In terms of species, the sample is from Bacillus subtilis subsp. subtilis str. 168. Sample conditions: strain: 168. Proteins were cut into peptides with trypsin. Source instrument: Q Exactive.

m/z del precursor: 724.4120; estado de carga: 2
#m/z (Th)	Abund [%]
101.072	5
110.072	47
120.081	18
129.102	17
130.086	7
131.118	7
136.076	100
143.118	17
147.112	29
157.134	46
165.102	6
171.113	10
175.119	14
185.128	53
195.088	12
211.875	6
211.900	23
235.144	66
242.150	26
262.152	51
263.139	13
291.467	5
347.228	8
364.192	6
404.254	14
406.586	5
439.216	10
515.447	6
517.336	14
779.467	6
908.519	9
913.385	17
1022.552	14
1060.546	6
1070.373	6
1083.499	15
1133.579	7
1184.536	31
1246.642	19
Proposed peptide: AILQNEVYIGTVK (confidence 99%)
Error: +0.8 ppm
Intensity explained: 43%
Backbone bonds with an ion: 8 of 12
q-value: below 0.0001
Source protein: Resolvase homolog YokA (yokA, O32006)
Residues: 241-253
Residues the ladder does not order: A1-I2, L3-Q4, V7-Y8, T11-V12
Assigned peaks:
* 101.072 = imm(Q)
* 129.102 = y1-H2O
* 130.086 = y1-NH3
* 136.076 = imm(Y)
* 147.112 = y1
* 157.134 = a2
* 185.128 = b2
* 347.228 = y3
* 404.254 = y4
* 517.336 = y5
* 779.467 = y7
* 908.519 = y8
* 1022.552 = y9
* 1133.579 = y10-NH3